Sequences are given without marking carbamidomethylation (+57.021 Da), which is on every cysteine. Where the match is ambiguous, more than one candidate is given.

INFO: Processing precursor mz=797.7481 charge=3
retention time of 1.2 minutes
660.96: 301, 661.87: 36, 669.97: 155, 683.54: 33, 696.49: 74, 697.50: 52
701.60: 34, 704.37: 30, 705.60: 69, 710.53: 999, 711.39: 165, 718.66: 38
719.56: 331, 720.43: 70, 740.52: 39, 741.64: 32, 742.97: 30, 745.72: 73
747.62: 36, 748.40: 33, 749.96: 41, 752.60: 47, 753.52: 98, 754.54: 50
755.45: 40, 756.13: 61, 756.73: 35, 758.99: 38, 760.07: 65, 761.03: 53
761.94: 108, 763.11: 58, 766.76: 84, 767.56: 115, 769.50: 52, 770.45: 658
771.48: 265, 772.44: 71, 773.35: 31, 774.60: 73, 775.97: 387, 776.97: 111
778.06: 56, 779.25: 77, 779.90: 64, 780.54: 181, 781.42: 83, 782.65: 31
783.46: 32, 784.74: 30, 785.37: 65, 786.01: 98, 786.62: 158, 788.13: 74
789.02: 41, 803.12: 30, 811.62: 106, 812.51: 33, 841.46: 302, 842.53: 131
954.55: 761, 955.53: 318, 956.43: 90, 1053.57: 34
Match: AEAAVVEHTAEETVIAPAQVVEK [toss-up, 60%]
Neutral mass: 2390.222 Da
Fragment annotation:
660.96: b13-H2O 2+
669.97: b13 2+
710.53: b14-H2O 2+
719.56: b14 2+
770.45: y7
771.48: y7 isotope
775.97: b15 2+
811.62: b16 2+
841.46: y8
842.53: y8 isotope
954.55: y9
955.53: y9 isotope
1053.57: y10

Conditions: Proteins were subjected to digestion with trypsin. Data were collected on LTQ Orbitrap Velos. Fragment m/z values are accurate only to about 0.5.